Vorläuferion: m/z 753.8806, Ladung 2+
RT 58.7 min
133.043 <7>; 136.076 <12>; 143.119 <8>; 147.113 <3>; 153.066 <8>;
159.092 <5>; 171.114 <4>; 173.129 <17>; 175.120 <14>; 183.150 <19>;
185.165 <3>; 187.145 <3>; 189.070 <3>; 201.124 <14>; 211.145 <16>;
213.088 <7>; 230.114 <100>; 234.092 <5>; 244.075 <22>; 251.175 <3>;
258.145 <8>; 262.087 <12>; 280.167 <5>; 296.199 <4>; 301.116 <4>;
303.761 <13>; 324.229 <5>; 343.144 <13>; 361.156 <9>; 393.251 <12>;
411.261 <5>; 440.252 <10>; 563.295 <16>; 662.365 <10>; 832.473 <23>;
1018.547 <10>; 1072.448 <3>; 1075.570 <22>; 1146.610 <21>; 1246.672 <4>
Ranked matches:
* C(+57.02)TVAGWGLVGPYAR 99%
Monoisotopic mass: 1505.7449 Da; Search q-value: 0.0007; From protein: Cathepsin G (CTSG, A0A5F5PKL6); Residues whose order the peaks leave open: C1-T2, G7-L8, G10-A13
Matched peaks: 175.120: y1; 563.295: y5; 662.365: y6; 832.473: y8; 1018.547: y9; 1075.570: y10; 1146.610: y11; 262.087: b2; 361.156: b3; 244.075: b2-H2O; 343.144: b3-H2O; 133.043: a1; 234.092: a2; 143.119: internal VA-CO; 171.114: internal VA; 173.129: internal TV-CO; 201.124: internal TV; 136.076: immonium Y; 159.092: immonium W

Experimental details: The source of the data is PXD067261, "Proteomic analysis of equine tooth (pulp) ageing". The biological source of the sample is Equus caballus. Label-free proteomics of horse cheek tooth dental pulp to characterise protein changes with ageing and dental disease. Teeth came from mature adult, old healthy and diseased (apical infection) horses, with old healthy teeth as age-matched controls for disease. Sample details: material: dental pulp of cheek tooth; extract: guanidine hydrochloride extract. Enzyme: trypsin. Measured on Q Exactive HF.